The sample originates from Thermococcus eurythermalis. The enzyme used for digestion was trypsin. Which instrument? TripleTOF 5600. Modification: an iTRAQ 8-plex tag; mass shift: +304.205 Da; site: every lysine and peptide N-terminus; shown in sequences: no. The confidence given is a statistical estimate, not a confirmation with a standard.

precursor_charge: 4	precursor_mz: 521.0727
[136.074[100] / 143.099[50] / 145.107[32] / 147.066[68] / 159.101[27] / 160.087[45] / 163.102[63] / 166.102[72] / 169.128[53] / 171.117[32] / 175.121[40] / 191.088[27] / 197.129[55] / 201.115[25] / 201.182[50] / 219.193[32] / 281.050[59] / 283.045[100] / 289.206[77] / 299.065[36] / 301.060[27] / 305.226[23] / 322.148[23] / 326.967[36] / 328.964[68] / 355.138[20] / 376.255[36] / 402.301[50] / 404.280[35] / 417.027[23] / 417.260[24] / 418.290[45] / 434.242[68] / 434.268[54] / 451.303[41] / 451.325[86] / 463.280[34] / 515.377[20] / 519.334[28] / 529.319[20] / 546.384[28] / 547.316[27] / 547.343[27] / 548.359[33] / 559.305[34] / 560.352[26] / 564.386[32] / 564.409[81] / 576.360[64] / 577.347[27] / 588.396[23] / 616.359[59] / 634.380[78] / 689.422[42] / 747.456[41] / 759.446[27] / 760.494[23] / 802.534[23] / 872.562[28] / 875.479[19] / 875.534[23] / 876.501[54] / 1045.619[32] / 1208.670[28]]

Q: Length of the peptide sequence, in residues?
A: A total of 13 residues.

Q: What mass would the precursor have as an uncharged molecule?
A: It is 2080.262 Da, since (m/z − 1.00728) × 4 gives that value.

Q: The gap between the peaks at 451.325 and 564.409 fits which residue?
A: The difference is 113.084, which corresponds to leucine or isoleucine (L/I), residue mass 113.084.

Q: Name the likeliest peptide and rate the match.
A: {"ELSLQLGYIPVLK": "very high, 99%"}

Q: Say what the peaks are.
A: 136.074 = Y immonium, 451.325 = y1, 519.334 = a2, 529.319 = b2-H2O, 547.343 = b2, 564.409 = y2, 616.359 = b3-H2O, 634.380 = b3, 747.456 = b4, 875.534 = b5, 1045.619 = b7, 1208.670 = b8

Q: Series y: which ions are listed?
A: y1 and y2.

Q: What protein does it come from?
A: Maltodextrin-binding protein (TEU_03495, A0A097QSP8), residues 356 to 368.

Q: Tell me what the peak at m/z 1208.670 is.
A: At m/z 1208.670: b8, corresponding to the first 8 residues (ELSLQLGY), charge 1+.

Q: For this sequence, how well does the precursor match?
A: Calculation gives m/z 521.0762, hence an error of -6.7 ppm.